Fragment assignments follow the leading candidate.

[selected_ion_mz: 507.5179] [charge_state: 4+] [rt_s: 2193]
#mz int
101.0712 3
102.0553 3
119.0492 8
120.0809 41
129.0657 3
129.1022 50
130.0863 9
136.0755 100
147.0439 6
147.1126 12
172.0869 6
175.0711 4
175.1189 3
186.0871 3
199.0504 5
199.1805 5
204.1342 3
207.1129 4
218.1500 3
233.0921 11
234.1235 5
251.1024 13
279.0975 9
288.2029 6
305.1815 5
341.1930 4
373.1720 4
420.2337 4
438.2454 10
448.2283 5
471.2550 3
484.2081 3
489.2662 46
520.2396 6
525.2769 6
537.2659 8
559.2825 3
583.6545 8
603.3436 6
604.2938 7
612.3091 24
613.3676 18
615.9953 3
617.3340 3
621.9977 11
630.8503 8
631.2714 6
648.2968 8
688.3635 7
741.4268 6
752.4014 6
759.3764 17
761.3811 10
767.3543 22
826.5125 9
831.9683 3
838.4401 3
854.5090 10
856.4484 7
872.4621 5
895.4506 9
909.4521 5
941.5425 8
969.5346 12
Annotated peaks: 129.1022 is y1-18, 130.0863 is y1-17, 136.0755 is imm(Y), 147.1126 is y1, 175.0711 is internal SS, 218.1500 is y2, 251.1024 is a2, 279.0975 is b2, 305.1815 is y3, 448.2283 is y8^2+, 471.2550 is y5-18, 489.2662 is y5, 583.6545 is y16^3+, 604.2938 is y6, 621.9977 is y17^3+, 630.8503 is b11^2+, 761.3811 is b13-17^2+, 767.3543 is y7, 895.4506 is y8
Peptide matches:
- YDSSLRPLSIKYDPSSAK (99%)
Calculated monoisotopic mass: 2026.0371 Da | Precursor mass error: +2.6 ppm | Bond coverage: 9 of 17 | Species: Homo sapiens | Observed mass: 2026.042 Da | Order not shown by the fragments: S3-I10, P14-S15

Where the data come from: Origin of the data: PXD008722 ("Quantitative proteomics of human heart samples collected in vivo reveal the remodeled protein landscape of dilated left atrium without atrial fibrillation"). Organism(s): Homo sapiens. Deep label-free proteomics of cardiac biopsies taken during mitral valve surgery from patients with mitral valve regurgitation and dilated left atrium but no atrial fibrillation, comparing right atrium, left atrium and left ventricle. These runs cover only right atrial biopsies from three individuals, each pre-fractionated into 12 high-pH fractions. Sample details: material: right atrium biopsy; clinical group: mitral valve regurgitation; fraction: 1. Protein digestion was performed with trypsin. How were the spectra acquired? On Q Exactive, using HCD.